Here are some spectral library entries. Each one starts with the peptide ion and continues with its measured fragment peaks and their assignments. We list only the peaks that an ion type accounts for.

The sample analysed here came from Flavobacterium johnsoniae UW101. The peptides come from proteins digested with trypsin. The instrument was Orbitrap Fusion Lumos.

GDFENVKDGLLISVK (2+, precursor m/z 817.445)
147.1126  48 y1 / 228.1699  8 y2-H2O / 246.1814  22 y2 /
277.1187  23 FE internal / 284.1972  9 GLL internal / 286.1403  11 DGL internal /
320.1248  23 b3 / 333.2138  82 y3 / 391.1623  18 FEN internal /
446.2979  27 y4 / 449.1655  15 b4 / 546.1826  12 b5-NH3 /
559.3828  14 y5 / 563.2135  17 b5 / 586.2914  8 b11-NH3 2+ /
593.3652  17 y11 2+ / 645.2532  13 b6-NH3 / 662.2789  22 b6 /
729.4866  36 y7 / 731.4198  16 y13 2+ / 731.9203  27 y13 2+ M+1 /
826.5094  12 y8-H2O / 844.5150  50 y8 / 905.3957  9 b8 /
962.4266  10 b9 / 972.6094  100 y9 / 1047.5125  9 a10 /
1071.6775  25 y10 / 1075.5079  27 b10 / 1160.5907  11 a11 /
1185.7180  31 y11 / 1188.5918  31 b11 / 1370.7002  12 b13-H2O
Assignment confidence: almost certain, 99%

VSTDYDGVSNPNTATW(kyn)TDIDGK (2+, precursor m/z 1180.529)
204.1342  28 y2 / 212.1037  11 NP internal / 279.0974  17 DY internal /
304.1133  25 STD internal / 319.1617  41 y3 / 403.1829  12 b4 /
432.2444  17 y4 / 547.2723  25 y5 / 648.3185  23 y6 /
681.2748  12 b6 / 838.3953  29 y7 / 924.3978  12 b9 /
939.4420  52 y8 / 1010.4785  25 y9 / 1111.5222  30 y10 /
1304.6001  18 y12-H2O / 1305.5997  18 y12-NH3 / 1322.6227  100 y12 /
1436.6677  25 y13 / 1523.6919  40 y14
Assignment confidence: highly likely, 90%

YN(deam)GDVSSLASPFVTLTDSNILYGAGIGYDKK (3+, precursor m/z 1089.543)
187.1080  12 y3-NH3 2+ / 187.1441  12 TL-CO internal / 215.1391  10 TL internal /
217.1331  28 PF-CO internal / 244.1292  19 DK internal / 245.1283  59 PF internal /
251.1022  13 a2 / 272.1613  10 SLA internal / 275.2081  30 y2 /
279.0976  32 b2 / 288.0824  44 N(deam)GD internal / 332.1604  27 SPF internal /
336.1192  25 b3 / 344.1972  35 PFV internal / 359.1554  15 GDVS internal /
387.1517  19 N(deam)GDV internal / 431.2305  12 SPFV internal / 433.1360  26 b4-H2O /
445.2444  19 PFVT internal / 451.1466  65 b4 / 610.3198  62 y5 /
619.2350  10 b6-H2O / 723.4064  16 y6 / 780.4224  48 y7 /
851.4631  20 y8 / 908.3919  12 b9 / 908.4843  100 y9 /
977.4210  14 b10-H2O / 995.4319  15 b10 / 1053.5299  10 y10-H2O /
1071.5458  86 y10 / 1184.6292  73 y11 / 1297.7080  20 y12 /
1411.7502  16 y13 / 1412.7583  17 y13 M+1 / 1498.7871  35 y14 /
1613.8141  26 y15 / 1696.8549  11 y16-H2O / 1714.8644  43 y16 /
1827.9467  14 y17 / 1828.9541  21 y17 M+1 / 1929.0006  13 y18
Assignment confidence: almost certain, 98%